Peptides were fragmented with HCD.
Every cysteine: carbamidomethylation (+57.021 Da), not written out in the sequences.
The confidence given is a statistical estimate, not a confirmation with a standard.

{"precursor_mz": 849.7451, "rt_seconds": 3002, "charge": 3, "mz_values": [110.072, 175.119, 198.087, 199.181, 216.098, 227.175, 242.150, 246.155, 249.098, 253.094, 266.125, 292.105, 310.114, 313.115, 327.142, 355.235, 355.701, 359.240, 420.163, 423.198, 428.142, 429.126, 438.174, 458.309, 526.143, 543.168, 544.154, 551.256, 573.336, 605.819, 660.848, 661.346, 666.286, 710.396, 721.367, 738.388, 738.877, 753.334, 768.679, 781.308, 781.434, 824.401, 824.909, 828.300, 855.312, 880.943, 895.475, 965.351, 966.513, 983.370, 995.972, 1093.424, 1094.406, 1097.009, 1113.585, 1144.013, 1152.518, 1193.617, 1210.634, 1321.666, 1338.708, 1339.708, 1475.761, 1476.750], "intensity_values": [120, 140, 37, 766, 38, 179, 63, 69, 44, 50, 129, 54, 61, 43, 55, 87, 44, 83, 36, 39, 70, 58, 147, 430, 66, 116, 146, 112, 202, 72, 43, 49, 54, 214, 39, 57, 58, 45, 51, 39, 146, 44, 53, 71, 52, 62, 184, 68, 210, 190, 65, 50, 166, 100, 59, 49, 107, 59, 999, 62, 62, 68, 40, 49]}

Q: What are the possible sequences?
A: LIQSDDDIGDHQPFANAHDVLAR [99%]

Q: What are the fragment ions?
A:
| m/z | ion |
|---|---|
| 110.072 | imm(H) |
| 175.119 | y1 |
| 198.087 | int QS-H2O |
| 199.181 | a2 |
| 216.098 | int QS |
| 227.175 | b2 |
| 242.150 | int IQ |
| 246.155 | y2 |
| 253.094 | int DH |
| 266.125 | int HQ |
| 310.114 | int GDH |
| 355.235 | b3 |
| 355.701 | y6²⁺ |
| 359.240 | y3 |
| 423.198 | int IGDH |
| 438.174 | int GDHQ |
| 458.309 | y4 |
| 573.336 | y5 |
| 605.819 | y11²⁺ |
| 660.848 | y12-H2O²⁺ |
| 661.346 | y12-H2O²⁺ isotope |
| 710.396 | y6 |
| 738.388 | y13²⁺ |
| 781.434 | y7 |
| 824.401 | y15²⁺ |
| 824.909 | y15²⁺ isotope |
| 880.943 | y16²⁺ |
| 895.475 | y8 |
| 966.513 | y9 |
| 995.972 | y18²⁺ |
| 1097.009 | y20²⁺ |
| 1113.585 | y10 |
| 1152.518 | y21-NH3²⁺ |
| 1193.617 | y11-NH3 |
| 1210.634 | y11 |
| 1321.666 | y12-NH3 |
| 1338.708 | y12 |
| 1339.708 | y12 isotope |
| 1475.761 | y13 |

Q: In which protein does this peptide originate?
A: Transmembrane protein 9B (TMEM9B, Q9NQ34), residues 139 to 161.

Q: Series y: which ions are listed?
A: y1, y2, y3, y4, y5, y6, y7, y8, y9, y10, y11, y12, y13, y15, y16, y18 and y20.

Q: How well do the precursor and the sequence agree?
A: By calculation the m/z is 849.7456, which means an error of -0.6 ppm.

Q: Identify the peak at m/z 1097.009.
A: m/z 1097.009: y20²⁺, the last 20 residues (SDDDIGDHQPFANAHDVLAR), charge 2+.